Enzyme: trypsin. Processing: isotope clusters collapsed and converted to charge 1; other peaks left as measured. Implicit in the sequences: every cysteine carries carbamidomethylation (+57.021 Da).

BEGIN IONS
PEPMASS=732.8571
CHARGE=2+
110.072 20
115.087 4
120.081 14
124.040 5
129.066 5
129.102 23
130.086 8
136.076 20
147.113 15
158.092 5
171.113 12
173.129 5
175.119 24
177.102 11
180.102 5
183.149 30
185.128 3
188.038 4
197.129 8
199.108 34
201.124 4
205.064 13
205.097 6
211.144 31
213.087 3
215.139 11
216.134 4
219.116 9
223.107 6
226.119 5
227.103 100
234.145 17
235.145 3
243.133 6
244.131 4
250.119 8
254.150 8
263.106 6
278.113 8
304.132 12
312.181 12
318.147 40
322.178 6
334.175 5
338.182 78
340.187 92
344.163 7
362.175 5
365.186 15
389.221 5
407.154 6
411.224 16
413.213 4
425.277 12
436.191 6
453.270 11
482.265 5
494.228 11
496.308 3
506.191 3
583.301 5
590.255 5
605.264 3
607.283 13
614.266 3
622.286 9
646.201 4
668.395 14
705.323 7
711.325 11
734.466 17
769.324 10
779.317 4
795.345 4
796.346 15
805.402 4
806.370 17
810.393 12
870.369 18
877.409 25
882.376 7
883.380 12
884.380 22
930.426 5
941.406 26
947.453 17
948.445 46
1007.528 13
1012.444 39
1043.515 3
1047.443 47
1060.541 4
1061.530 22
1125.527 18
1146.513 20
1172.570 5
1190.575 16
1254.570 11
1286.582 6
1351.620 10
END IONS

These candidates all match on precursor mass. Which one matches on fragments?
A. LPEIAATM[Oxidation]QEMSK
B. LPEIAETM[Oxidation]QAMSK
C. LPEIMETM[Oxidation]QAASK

Option A.

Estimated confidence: high, 99%
Assignments: 129.102 -> y(1)-H2O, 130.086 -> y(1)-NH3, 147.113 -> y(1), 183.149 -> a(2), 211.144 -> b(2), 216.134 -> y(2)-H2O, 226.119 -> AAT-H2O internal, 234.145 -> y(2), 244.131 -> AAT internal, 322.178 -> b(3)-H2O, 340.187 -> b(3), 365.186 -> y(3), 411.224 -> PEIA internal, 425.277 -> a(4), 453.270 -> b(4), 494.228 -> y(4), 506.191 -> TM[Oxidation]QE internal, 605.264 -> y(5)-NH3, 622.286 -> y(5), 705.323 -> y(6)-CH4SO, 769.324 -> y(6), 806.370 -> y(7)-CH4SO, 870.369 -> y(7), 877.409 -> y(8)-CH4SO, 941.406 -> y(8), 948.445 -> y(9)-CH4SO, 1012.444 -> y(9), 1061.530 -> y(10)-CH4SO, 1125.527 -> y(10), 1190.575 -> y(11)-CH4SO, 1254.570 -> y(11), 1351.620 -> y(12)